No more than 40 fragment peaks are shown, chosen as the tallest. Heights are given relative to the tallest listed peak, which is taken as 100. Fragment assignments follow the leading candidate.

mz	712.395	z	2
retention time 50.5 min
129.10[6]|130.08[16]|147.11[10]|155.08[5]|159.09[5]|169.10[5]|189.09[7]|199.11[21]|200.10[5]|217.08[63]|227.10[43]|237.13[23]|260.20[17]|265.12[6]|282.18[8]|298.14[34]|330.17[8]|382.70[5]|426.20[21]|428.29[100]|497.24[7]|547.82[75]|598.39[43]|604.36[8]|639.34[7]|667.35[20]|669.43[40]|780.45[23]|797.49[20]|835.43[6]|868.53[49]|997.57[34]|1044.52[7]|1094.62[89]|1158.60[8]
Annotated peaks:
mz,ion
147.11,y(1)+
260.20,y(2)+
428.29,y(4)+
598.39,y(6)+
669.43,y(7)+
797.49,y(8)+
868.53,y(9)+
997.57,y(10)+
1094.62,y(11)+
547.82,y(11)++
604.36,y(12)++
217.08,b(2)+
330.17,b(3)+
129.10,y(1)-H2O+
780.45,y(8)-NH3+
189.09,a(2)+
169.10,PA internal
199.11,PE-CO internal
200.10,AQ internal
227.10,PE internal
282.18,LPA internal
298.14,PEA internal
426.20,PEAQ internal
497.24,PEAQA internal
Ranked matches:
1. TDLPEAQAGLPALK	confident, 99%
Mods: none
Elemental formula: C63H106N16O21
Theoretical neutral mass: 1422.7718 Da
Explained intensity: 87%
Protein match: Cobalamin synthesis protein/P47K family protein (BruAb1_2010, Q57AM2)
Location: 162-175
Stretches of unproven order: T1-D2, G9-L10, P11-A12

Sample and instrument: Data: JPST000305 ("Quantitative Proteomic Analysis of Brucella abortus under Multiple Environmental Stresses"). The biological source of the sample is Brucella abortus. Recorded for this sample: strain: 104-M; material: cells. enzyme=trypsin. The instrument used was Q Exactive.